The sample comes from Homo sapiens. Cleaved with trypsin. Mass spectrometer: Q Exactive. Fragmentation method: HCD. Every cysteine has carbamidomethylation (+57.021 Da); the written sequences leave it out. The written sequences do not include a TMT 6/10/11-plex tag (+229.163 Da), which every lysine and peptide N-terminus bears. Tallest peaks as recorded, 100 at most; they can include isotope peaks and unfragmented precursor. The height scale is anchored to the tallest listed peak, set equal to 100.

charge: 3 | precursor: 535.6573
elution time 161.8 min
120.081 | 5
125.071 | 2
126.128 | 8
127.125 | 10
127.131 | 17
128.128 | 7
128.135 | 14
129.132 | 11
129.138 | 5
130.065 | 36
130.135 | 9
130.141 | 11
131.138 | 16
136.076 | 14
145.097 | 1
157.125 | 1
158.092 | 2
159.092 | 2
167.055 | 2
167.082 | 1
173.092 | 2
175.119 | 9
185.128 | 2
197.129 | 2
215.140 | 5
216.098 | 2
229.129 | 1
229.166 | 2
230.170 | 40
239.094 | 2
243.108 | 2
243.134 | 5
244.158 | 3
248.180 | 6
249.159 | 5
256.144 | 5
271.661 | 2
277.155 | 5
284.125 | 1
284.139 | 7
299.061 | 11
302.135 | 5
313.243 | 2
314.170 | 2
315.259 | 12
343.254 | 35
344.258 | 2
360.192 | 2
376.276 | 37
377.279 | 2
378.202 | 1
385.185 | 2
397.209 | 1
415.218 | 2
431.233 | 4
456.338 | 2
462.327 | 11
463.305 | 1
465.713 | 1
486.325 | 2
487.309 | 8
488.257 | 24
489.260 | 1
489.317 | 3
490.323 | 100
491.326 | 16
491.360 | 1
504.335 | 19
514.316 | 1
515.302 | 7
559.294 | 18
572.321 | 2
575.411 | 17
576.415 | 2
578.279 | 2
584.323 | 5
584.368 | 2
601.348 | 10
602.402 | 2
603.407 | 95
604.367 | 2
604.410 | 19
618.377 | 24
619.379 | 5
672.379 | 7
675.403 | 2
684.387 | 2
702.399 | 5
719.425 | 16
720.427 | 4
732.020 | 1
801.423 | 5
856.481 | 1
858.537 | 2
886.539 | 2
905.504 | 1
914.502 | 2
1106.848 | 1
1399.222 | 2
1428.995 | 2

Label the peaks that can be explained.
  120.08 imm. F
  126.13 tag reporter
  127.13 tag reporter
  127.13 tag reporter
  128.13 tag reporter
  128.14 tag reporter
  129.13 tag reporter
  129.14 tag reporter
  130.14 tag reporter
  130.14 tag reporter
  131.14 tag reporter
  159.09 imm. W
  216.10 int(TN)
  230.17 intact tag
  243.11 int(NQ)
  244.16 y2-NH3^2
  256.14 int(PW-CO)
  284.14 int(PW)
  315.26 a1
  343.25 b1
  344.26 b1 isotope
  376.28 y1
  377.28 y1 isotope
  385.19 int(PWT)
  462.33 a2
  486.33 y2-H2O
  487.31 y2-NH3
  490.32 b2
  491.33 b2 isotope
  504.34 y2
  575.41 a3
  576.42 a3 isotope
  601.35 y3-NH3
  603.41 b3
  604.41 b3 isotope
  618.38 y3
  619.38 y3 isotope
  702.40 y4-NH3
  719.43 y4
  720.43 y4 isotope
  886.54 b5
  905.50 y5

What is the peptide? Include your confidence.
LFIPWTNQK (99%)

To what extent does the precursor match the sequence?
m/z (calc) = 535.6570; error = +0.5 ppm.